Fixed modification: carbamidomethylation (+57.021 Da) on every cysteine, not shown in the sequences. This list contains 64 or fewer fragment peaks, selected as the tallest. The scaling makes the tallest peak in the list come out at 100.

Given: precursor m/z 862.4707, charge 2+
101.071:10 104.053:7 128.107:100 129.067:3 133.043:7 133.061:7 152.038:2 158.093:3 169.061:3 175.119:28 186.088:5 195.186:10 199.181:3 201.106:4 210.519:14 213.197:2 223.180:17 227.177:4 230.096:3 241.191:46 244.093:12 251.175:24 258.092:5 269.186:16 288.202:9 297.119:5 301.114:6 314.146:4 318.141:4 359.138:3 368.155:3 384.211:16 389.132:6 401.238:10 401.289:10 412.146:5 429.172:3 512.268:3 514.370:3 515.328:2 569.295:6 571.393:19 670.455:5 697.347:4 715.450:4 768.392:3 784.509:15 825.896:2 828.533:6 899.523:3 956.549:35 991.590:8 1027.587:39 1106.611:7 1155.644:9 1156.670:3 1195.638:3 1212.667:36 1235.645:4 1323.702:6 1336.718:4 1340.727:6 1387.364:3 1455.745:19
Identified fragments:
* 175.119 = y1 +R
* 288.202 = y2 +L
* 401.289 = y3 +L
* 514.370 = y4 +L
* 571.393 = y5 +G
* 670.455 = y6 +V
* 784.509 = y7 +N
* 899.523 = y8 +D
* 956.549 = y9 +G
* 1027.587 = y10 +A
* 1155.644 = y11 +Q
* 1212.667 = y12 +G
* 1340.727 = y13 +Q
* 1455.745 = y14 +D
* 269.186 = b2 +[Acetyl]-LL
* 384.211 = b3 +D
* 512.268 = b4 +Q
* 569.295 = b5 +G
* 697.347 = b6 +Q
* 768.392 = b7 +A
* 158.093 = y1-NH3
* 1195.638 = y12-NH3
* 1323.702 = y13-NH3
* 251.175 = b2-H2O
* 128.107 = a1
* 241.191 = a2
* 129.067 = int. AG
* 186.088 = int. QG
* 244.093 = int. DQ
* 301.114 = int. DQG
* 314.146 = int. QGQ
* 429.172 = int. DQGQ
* 101.071 = immonium Q
Call: [Acetyl]-LLDQGQAGDNVGLLLR (85%) or other (15%)
Modifications: acetylation on the N-terminus | Formula: C74H126N22O25 | Monoisotopic mass: 1722.9264 Da | Mass error: +0.2 ppm | Backbone bonds with an ion: 14 of 15 | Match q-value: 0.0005 | Organism: Cupriavidus necator | Neutral mass: 1722.927 Da

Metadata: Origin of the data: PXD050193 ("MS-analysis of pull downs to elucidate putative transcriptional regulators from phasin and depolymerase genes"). Sample source (organism): Cupriavidus necator H16. Biotinylated promoter DNA on streptavidin magnetic beads pulled down proteins from French-press lysates. Eluates were separated by SDS-PAGE, then in-gel reduced, alkylated and trypsin-digested, and desalted on C18 StageTips. Analysis used a 50 cm C18 nanoLC column on a Q Exactive HF, DDA top10 HCD. Conditions of this sample: strain: Re2058/pCB113 (derived from H16); material: promoter pull-down eluate from crude protein extract; medium: mineral salts medium with canola oil and urea; treatment: promoter DNA pull-down. Proteolysis: trypsin. MS instrument: Q Exactive HF. Fragment m/z values are singly charged equivalents where a charge could be assigned, and as recorded otherwise.